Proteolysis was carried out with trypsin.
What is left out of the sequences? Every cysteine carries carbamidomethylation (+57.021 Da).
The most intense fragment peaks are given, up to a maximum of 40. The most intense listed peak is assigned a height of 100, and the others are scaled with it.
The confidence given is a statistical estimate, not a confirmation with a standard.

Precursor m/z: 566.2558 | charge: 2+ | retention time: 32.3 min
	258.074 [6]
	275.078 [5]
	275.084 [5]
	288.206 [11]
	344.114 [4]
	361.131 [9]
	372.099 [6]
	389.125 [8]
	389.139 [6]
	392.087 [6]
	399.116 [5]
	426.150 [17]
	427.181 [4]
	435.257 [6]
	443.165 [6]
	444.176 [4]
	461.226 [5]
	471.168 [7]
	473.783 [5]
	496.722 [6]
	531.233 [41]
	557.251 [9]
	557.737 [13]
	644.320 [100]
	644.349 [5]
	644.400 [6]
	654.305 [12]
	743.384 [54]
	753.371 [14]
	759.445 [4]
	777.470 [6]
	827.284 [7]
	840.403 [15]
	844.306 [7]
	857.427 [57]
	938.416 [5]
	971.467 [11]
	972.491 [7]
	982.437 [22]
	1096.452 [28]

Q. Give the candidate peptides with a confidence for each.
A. CNNVLY[Phospho]IR
Posterior probability: 99%

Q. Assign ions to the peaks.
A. 288.206 (y2), 531.233 (y3), 644.320 (y4), 743.384 (y5), 857.427 (y6), 971.467 (y7), 275.078 (b2), 389.125 (b3), 844.306 (b6), 840.403 (y6-NH3), 372.099 (b3-NH3), 471.168 (b4-NH3), 827.284 (b6-NH3), 361.131 (a3), 557.251 (p-H2O++), 557.737 (p-NH3++)

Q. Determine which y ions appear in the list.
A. y2, y3, y4, y5, y6 and y7.